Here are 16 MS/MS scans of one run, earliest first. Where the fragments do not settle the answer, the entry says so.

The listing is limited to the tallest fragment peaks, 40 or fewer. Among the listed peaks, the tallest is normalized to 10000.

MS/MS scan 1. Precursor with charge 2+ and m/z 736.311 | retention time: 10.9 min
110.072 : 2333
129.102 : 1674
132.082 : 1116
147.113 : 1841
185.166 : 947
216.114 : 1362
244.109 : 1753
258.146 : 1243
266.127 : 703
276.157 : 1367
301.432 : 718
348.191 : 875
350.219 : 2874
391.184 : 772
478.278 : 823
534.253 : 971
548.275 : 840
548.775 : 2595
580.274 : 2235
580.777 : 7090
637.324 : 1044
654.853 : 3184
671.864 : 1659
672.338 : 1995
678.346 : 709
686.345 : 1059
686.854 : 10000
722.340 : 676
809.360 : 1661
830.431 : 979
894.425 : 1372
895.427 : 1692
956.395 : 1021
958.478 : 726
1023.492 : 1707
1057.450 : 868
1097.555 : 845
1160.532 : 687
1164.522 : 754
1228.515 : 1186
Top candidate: GWGNTM(ox)SSTADSNK (prob. 99%)
Ion assignments:
y1 147.11
b2 244.11
y1-H2O 129.10
y8 809.36
a2 216.11
y12 1228.52
y9 956.40
y5 534.25
y3 348.19
y10 1057.45
y12-CH4SO 1164.52
y7 722.34

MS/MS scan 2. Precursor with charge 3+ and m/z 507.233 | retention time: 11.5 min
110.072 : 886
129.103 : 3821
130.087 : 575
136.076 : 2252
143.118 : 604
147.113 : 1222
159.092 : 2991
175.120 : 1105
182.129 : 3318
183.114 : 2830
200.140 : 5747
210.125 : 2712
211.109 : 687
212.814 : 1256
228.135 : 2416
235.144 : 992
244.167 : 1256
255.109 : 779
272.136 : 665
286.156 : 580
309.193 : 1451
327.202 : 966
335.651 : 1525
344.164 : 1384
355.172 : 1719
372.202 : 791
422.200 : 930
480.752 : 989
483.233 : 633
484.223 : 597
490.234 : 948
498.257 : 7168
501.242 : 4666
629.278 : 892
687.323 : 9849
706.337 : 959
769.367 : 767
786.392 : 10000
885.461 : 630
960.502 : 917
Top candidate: VYSAMGNHDYHPK via the M+1 peak (prob. 70%)
Ion assignments:
y1-H2O 129.10
imm Y 136.08
y2 244.17
y1 147.11
a2 235.14
imm H 110.07
y8++ 484.22
y1-NH3 130.09

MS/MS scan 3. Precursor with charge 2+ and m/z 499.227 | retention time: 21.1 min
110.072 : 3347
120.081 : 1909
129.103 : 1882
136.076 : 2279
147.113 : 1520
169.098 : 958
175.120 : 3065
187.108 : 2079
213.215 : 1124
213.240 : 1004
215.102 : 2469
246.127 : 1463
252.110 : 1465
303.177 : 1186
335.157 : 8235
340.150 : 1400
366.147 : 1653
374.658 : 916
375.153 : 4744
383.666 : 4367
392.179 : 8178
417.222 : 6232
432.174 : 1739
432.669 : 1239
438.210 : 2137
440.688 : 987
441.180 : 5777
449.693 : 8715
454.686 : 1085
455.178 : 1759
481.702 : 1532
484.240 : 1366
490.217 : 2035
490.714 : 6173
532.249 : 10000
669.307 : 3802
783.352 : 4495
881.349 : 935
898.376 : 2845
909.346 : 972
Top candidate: VDNHDNQR (prob. 99%)
Ion assignments:
y4 532.25
y7++ 449.69
y5++ 335.16
y6++ 392.18
y3 417.22
parent-NH3++ 490.71
y7-NH3++ 441.18
y6 783.35
y6-NH3++ 383.67
y5 669.31
imm H 110.07
y1 175.12
y7 898.38
b2 215.10
a2 187.11
parent-H2O++ 490.22
int. NH 252.11
y2 303.18
y7-H2O++ 440.69
y7-NH3 881.35

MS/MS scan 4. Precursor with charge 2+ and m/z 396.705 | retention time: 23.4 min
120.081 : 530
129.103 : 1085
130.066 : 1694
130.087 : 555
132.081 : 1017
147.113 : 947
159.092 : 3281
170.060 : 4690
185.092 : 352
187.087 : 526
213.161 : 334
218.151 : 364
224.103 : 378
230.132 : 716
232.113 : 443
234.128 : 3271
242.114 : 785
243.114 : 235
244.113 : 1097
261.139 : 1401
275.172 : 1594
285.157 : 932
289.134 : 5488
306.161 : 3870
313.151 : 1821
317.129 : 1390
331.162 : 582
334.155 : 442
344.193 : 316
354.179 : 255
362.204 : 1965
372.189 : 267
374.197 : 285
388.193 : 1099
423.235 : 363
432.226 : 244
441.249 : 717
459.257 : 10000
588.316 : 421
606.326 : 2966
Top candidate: WFPSGAK (prob. 99%)
Ion assignments:
y5 459.26
a2 306.16
imm W 159.09
y6 606.33
y4 362.20
int. PSGA 313.15
y3 275.17
parent-NH3++ 388.19
y1-H2O 129.10
y1 147.11
int. PSG 242.11
y5-H2O 441.25
y5++ 230.13
y1-NH3 130.09
imm F 120.08
b2 334.16
y6-H2O 588.32
int. PSG-H2O 224.10
y2 218.15
int. PS 185.09
y4-H2O 344.19

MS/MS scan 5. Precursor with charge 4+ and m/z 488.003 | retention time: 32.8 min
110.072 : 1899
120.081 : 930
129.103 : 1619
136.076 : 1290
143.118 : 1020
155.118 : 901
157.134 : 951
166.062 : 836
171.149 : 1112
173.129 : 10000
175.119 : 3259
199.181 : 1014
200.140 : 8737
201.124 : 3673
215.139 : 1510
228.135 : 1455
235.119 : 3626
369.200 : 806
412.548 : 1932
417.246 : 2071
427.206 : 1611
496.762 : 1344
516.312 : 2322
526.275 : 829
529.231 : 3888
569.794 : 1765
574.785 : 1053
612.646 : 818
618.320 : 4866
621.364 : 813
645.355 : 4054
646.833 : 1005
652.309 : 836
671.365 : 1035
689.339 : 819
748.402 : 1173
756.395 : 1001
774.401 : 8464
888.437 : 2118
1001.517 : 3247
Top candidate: KVDDGHIININSIC(cam)GHR via the M+1 peak (prob. 90%)
Ion assignments:
y4 529.23
y1 175.12
imm H 110.07
b9++ 496.76
b6 652.31
y3 369.20

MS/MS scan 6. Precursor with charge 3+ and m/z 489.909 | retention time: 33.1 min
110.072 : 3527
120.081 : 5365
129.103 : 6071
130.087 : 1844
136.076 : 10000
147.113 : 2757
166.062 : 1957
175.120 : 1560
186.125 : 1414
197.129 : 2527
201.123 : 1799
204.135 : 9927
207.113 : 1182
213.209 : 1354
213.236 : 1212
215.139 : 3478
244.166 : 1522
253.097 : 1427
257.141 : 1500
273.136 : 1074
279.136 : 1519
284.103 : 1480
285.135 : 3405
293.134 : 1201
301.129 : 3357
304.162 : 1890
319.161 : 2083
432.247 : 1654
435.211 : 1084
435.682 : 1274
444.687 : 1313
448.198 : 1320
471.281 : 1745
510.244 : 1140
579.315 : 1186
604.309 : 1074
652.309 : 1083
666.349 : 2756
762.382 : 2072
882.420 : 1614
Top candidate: LTDKAFDDELDGK via the M+1 peak (prob. 75%)
Ion assignments:
y2 204.14
y1-H2O 129.10
imm F 120.08
b2 215.14
y1 147.11
b2-H2O 197.13
y3 319.16
y1-NH3 130.09
y4 432.25
y2-H2O 186.13

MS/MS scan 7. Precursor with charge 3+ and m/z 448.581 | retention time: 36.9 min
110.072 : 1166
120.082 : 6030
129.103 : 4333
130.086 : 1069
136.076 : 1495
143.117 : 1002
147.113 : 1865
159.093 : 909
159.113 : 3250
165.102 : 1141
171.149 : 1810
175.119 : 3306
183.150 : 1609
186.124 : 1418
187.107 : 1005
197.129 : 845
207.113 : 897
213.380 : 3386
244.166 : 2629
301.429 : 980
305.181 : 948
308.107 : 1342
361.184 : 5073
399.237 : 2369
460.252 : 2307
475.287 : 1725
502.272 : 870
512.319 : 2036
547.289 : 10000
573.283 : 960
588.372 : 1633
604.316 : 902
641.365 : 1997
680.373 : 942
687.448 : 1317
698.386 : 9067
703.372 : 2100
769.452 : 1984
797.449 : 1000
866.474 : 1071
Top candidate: RLELEGVSVGER (prob. 99%)
Ion assignments:
y5 547.29
b6 698.39
y3 361.18
y1 175.12
int. VS-CO 159.11
b3 399.24
y4 460.25
y7 703.37
b4 512.32
b5 641.37
b8-H2O 866.47
int. VS 187.11
b7 797.45
b6-H2O 680.37

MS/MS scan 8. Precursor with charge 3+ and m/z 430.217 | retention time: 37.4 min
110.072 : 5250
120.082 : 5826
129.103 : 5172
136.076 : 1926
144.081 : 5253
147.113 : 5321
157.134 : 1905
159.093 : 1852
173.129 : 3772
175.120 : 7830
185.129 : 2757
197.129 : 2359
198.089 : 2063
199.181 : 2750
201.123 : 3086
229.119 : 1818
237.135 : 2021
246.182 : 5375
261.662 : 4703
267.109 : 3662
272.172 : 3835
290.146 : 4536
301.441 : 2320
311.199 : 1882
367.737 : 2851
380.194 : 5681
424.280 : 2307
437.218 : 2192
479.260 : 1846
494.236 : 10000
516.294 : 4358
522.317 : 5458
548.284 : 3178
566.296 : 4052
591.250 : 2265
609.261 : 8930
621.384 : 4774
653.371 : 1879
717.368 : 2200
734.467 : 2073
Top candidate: IEHVSIDGFDR via the M+1 peak (prob. 99%)
Ion assignments:
y4 494.24
y5 609.26
y1 175.12
imm F 120.08
b3 380.19
imm H 110.07
y2 290.15
b5 566.30
int. SI-CO 173.13
int. EH 267.11
b5-H2O 548.28
int. SI 201.12
y5-H2O 591.25
y3 437.22
int. HV 237.14
b4 479.26
int. ID 229.12

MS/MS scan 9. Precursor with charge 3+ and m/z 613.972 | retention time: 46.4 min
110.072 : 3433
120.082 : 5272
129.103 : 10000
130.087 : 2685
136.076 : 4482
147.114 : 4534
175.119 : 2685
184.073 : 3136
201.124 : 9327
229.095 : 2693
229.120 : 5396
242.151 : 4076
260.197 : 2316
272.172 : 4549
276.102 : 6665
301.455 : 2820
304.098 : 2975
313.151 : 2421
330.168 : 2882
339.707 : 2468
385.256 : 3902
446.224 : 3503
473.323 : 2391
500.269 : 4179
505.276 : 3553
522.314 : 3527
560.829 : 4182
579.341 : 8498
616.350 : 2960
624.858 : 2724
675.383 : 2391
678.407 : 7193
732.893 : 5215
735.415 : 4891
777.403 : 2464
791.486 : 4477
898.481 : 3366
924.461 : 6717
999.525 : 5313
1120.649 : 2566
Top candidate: NNM(ox)DTQTDIIVH(cam)LPR (prob. 70%)
Ion assignments:
y4 579.34
y5 678.41
y12++ 732.89
y2 272.17
y6 791.49
y9++ 560.83
y3 385.26
imm H 110.07
y10-NH3++ 616.35
int. TDI 330.17
y10++ 624.86
b2 229.10
y1 175.12
y9 1120.65
y5++ 339.71
y11++ 675.38

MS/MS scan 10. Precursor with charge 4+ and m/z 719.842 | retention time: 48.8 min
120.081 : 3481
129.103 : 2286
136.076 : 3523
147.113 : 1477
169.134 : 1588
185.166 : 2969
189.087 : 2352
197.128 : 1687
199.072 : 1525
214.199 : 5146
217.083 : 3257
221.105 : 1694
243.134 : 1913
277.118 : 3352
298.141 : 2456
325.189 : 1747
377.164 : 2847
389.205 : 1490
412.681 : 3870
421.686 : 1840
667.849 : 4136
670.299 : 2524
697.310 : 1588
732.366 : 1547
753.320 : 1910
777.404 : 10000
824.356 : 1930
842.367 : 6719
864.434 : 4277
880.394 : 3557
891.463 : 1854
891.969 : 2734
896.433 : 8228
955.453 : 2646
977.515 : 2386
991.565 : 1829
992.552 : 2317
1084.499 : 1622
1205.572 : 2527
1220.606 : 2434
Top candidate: SHTDTQTALEPVQSC(cam)GWLSPPNHGQK via the M+1 peak (prob. 90%)
Ion assignments:
y7 777.40
y16++ 896.43
b8 842.37
y8 864.43
b8-H2O++ 412.68
int. TD 217.08
b7-H2O++ 377.16
b9 955.45
y11 1220.61
y9 977.52
int. TD-CO 189.09
y1-H2O 129.10
b8-H2O 824.36
int. LE 243.13
b7-H2O 753.32
b8++ 421.69
int. PVQ 325.19
int. PV 197.13
b10 1084.50
int. PV-CO 169.13
int. TD-H2O 199.07
y7++ 389.21
y1 147.11

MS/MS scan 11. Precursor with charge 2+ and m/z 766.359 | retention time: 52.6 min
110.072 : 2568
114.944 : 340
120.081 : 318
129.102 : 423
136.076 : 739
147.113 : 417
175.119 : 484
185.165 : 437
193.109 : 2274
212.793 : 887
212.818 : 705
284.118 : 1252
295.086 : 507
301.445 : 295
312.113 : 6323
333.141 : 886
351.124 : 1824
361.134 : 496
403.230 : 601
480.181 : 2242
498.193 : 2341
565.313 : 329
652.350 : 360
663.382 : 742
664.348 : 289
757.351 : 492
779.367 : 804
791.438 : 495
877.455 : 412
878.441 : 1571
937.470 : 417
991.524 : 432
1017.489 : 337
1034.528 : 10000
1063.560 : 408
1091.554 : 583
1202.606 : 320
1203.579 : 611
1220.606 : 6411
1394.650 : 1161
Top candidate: none found

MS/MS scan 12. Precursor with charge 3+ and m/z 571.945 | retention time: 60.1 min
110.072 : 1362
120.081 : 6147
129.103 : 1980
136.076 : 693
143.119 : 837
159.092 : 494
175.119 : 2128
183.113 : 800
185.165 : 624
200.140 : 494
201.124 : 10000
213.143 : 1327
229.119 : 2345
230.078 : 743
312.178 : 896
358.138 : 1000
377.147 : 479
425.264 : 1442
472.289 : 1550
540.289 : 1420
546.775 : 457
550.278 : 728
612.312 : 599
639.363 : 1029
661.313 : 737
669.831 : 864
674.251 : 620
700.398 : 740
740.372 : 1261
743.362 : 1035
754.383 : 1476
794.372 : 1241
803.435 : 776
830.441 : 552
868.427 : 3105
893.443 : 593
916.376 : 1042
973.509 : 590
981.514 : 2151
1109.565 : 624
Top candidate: DLFN(deam)NQLNDVDLHR (prob. 85%)
Ion assignments:
a2 201.12
imm F 120.08
y7 868.43
b2 229.12
y8 981.51
y1 175.12
y6 754.38
y3 425.26
y4 540.29
imm H 110.07
y12++ 743.36
y5 639.36
int. N(deam)NQ 358.14
y2 312.18
y11++ 669.83
int. N(deam)N 230.08
y11-NH3++ 661.31
y9 1109.57
y10++ 612.31
int. FN(deam)N 377.15
y9-NH3++ 546.78

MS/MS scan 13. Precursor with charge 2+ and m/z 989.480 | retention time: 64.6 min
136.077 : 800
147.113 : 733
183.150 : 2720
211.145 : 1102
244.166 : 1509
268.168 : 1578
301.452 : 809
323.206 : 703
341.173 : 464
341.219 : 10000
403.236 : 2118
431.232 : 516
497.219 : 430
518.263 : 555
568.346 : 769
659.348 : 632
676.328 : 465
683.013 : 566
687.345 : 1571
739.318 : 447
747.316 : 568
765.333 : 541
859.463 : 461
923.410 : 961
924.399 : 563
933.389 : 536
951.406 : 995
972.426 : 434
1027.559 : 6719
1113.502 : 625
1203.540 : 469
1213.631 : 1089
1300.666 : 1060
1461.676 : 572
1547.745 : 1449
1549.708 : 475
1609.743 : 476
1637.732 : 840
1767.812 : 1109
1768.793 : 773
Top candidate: PIGYSC(cam)SWPAYQGGLPPK (prob. 99%)
Ion assignments:
y3 341.22
y10 1027.56
a2 183.15
a4 403.24
b3 268.17
y2 244.17
y14 1547.75
y16 1767.81
b2 211.15
y11 1213.63
y12 1300.67
b8 951.41
a8 923.41
b15 1637.73
imm Y 136.08
y6 568.35
y1 147.11
y3-H2O 323.21
b7-H2O 747.32
b5 518.26
b7 765.33
b8-H2O 933.39
b4 431.23
a15 1609.74
y8 859.46

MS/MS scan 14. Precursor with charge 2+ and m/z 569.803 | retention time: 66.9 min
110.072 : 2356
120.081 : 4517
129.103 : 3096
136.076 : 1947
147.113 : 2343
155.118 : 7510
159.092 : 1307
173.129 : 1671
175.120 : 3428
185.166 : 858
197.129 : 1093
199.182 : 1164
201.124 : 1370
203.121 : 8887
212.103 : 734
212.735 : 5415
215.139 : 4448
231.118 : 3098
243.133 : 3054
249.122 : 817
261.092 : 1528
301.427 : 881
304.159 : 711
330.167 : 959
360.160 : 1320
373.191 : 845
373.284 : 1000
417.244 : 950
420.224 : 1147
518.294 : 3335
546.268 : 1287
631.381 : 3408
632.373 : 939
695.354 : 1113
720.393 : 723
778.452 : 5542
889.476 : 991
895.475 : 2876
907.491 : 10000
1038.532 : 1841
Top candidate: VMEFLTLER via the M+1 peak (prob. 99%)
Ion assignments:
y7 907.49
a2 203.12
y6 778.45
imm F 120.08
int. LT 215.14
y1 175.12
y5 631.38
y4 518.29
b2 231.12
int. LE 243.13
y8 1038.53
int. ME 261.09
b3 360.16
int. LT-H2O 197.13
y7-H2O 889.48
y3 417.24
y2 304.16

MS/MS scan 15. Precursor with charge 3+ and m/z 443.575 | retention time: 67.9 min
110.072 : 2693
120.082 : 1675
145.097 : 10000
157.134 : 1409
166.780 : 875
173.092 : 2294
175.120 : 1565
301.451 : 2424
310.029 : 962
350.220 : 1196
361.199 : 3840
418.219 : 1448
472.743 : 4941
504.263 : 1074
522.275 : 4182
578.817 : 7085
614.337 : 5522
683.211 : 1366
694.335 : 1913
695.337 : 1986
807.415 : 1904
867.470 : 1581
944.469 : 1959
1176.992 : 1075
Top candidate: TAIVHLFE(cam)WR (prob. 70%)
Ion assignments:
a2 145.10
y8++ 578.82
y9++ 614.34
y6++ 472.74
y7++ 522.28
y2 361.20
imm H 110.07
b2 173.09
y6 944.47
y4 694.34
y5 807.42
imm F 120.08
y1 175.12
int. IVH 350.22

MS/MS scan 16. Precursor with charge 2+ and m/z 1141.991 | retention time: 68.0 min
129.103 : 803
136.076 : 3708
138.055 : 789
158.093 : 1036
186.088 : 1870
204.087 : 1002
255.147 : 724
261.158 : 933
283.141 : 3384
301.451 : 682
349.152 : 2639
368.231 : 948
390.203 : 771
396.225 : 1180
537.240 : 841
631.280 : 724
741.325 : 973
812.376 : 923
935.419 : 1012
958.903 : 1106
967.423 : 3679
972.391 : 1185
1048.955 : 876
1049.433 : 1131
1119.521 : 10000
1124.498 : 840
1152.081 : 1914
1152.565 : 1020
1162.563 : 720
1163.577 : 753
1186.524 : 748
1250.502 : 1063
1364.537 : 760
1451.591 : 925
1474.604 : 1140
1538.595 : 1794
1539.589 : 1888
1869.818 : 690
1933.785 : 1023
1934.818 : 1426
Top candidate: NAYPGQISSNMFC(cam)AGFM(ox)EGGK via the M+1 peak (prob. 99%)
Ion assignments:
imm Y 136.08
y18++ 967.42
int. PGQ 283.14
b3 349.15
y14 13C 1539.59
b2 186.09
y14 1538.60
y9 972.39
int. PGQI 396.23
y18-NH3++ 958.90
y11 1250.50
a2 158.09
y18-CH4SO++ 935.42
y7 741.33
y3 261.16
y13 1451.59
y8 812.38
y19++ 1048.96
y5 537.24
y1-H2O 129.10
y4 390.20
y12 1364.54
b6 631.28

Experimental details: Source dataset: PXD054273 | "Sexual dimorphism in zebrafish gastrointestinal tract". In terms of species, the sample is from Danio rerio. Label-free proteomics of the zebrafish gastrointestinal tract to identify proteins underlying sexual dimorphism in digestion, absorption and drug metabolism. Recorded for this sample: material: gastrointestinal tract. Proteins were subjected to digestion with trypsin. For these measurements the instrument was Q Exactive HF and fragmentation was done by HCD.